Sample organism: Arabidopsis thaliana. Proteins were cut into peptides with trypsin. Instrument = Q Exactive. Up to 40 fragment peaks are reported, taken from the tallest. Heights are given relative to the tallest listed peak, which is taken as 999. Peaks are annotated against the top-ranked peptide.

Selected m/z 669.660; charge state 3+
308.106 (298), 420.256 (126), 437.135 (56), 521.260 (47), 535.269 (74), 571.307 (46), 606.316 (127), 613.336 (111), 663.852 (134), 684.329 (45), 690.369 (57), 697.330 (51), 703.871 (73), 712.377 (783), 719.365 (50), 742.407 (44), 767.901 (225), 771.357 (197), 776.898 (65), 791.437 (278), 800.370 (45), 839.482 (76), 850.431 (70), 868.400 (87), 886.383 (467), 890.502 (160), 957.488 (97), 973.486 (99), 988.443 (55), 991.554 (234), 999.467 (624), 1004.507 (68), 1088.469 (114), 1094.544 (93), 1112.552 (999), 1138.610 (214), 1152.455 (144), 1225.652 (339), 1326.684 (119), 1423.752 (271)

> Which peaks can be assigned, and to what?
y5 at 535.269 | y6 +A at 606.316 | y7 +K[Carbamidomethyl] at 791.437 | y8 +V at 890.502 | y9 +T at 991.554 | y10 +F at 1138.610 | y11 +S at 1225.652 | y11^2 at 613.336 | y12 +T at 1326.684 | y12^2 at 663.852 | y13 +P at 1423.752 | y13^2 at 712.377 | y14^2 +E at 776.898 | y15^2 +F at 850.431 | b2 +FC[Carbamidomethyl] at 308.106 | y13-NH3^2 at 703.871 | y14-H2O^2 at 767.901

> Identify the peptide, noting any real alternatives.
  FC[Carbamidomethyl]FEPTSFTVK[Carbamidomethyl]ADSVSK | 90%

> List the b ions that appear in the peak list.
b2.

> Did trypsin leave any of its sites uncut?
None.

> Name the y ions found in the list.
y5, y6, y7, y8, y9, y10, y11, y12, y13, y14 and y15.